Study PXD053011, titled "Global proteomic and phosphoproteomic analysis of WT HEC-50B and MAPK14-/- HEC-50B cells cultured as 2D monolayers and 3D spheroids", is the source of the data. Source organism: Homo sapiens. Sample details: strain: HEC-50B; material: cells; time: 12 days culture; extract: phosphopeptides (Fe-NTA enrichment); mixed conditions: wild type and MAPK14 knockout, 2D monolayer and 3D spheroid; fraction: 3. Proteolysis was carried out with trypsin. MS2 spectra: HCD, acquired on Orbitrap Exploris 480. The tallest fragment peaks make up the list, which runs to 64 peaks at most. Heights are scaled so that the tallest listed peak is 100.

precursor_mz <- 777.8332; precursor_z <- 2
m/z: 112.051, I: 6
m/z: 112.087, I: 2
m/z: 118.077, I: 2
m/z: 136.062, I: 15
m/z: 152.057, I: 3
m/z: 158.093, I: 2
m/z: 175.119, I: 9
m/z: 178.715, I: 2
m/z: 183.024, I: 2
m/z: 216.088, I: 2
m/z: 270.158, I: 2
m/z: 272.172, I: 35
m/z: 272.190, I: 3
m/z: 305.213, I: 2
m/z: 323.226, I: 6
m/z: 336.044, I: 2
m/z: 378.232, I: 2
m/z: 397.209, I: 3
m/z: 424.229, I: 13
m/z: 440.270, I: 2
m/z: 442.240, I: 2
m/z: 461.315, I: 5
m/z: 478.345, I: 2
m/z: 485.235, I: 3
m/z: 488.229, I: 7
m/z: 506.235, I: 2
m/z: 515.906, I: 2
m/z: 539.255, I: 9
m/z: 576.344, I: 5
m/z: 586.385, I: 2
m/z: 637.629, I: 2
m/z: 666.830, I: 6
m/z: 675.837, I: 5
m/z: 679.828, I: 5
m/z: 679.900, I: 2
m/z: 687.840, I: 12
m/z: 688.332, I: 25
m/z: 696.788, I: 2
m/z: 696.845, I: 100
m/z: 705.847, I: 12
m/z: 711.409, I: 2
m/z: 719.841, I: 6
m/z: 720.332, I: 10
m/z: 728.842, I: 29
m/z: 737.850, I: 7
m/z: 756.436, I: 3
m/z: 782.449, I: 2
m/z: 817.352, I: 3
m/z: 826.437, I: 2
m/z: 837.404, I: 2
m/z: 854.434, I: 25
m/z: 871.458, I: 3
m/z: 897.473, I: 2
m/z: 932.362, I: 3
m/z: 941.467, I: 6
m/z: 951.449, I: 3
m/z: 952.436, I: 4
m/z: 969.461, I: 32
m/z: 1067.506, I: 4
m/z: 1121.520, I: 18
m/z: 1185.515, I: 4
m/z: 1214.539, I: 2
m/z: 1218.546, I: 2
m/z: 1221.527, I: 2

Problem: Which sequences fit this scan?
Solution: {"[TMTpro]-RDYDDM[Oxidation]S[Phospho]PR": "99%"}

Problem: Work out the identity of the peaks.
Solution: 112.09 Imm-R-17 | 158.09 y1-17 | 175.12 y1 | 272.17 y2 | 305.21 tag ion | 461.32 b1 | 485.24 b5^2 | 488.23 y4-98 | 576.34 b2 | 711.41 a3 | 728.84 prec-98^2 | 826.44 a4 | 837.40 b4-17 | 854.43 b4 | 941.47 a5 | 951.45 b5-18 | 952.44 b5-17 | 969.46 b5 | 1185.52 b7-98